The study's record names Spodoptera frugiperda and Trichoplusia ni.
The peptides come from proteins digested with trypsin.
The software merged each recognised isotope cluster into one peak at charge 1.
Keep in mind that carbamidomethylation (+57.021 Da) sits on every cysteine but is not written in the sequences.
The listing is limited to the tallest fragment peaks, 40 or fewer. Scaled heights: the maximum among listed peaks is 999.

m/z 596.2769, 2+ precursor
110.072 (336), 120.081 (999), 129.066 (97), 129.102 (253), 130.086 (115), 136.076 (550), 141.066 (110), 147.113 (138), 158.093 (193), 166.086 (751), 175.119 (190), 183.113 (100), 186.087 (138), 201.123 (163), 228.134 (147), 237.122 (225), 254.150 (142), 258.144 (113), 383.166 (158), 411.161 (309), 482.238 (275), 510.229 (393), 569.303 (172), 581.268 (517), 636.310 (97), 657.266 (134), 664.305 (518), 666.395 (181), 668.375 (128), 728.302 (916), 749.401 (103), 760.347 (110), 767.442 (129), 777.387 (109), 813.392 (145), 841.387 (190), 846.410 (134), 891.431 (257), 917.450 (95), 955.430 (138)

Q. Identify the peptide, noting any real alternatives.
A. ASDHVAM(ox)LNAF
Estimated confidence: 0.99
Close rivals: none in contention

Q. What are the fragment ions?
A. imm. H = 110.07, imm. F = 120.08, b(2)-H2O = 141.07, internal NA-CO = 158.09, y(1) = 166.09, internal NA = 186.09, internal LN = 228.13, y(2) = 237.12, a(4) = 383.17, b(4) = 411.16, a(5) = 482.24, b(5) = 510.23, b(6) = 581.27, b(7)-CH4SO = 664.31, b(7) = 728.30, b(8)-CH4SO = 777.39, a(8) = 813.39, b(8) = 841.39, b(9)-CH4SO = 891.43, b(9) = 955.43

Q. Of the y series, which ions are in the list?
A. y1 and y2.

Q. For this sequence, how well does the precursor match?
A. The expected m/z is 596.2768, making the error +0.2 ppm.

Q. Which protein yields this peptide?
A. RNA helicase (LOC118270231, A0A9R0DV37, Spodoptera frugiperda), residues 929 to 939; the same sequence is also encoded elsewhere (other genes: 3).

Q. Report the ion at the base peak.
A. Ion imm. F is the peak at m/z 120.081: the immonium ion of phenylalanine.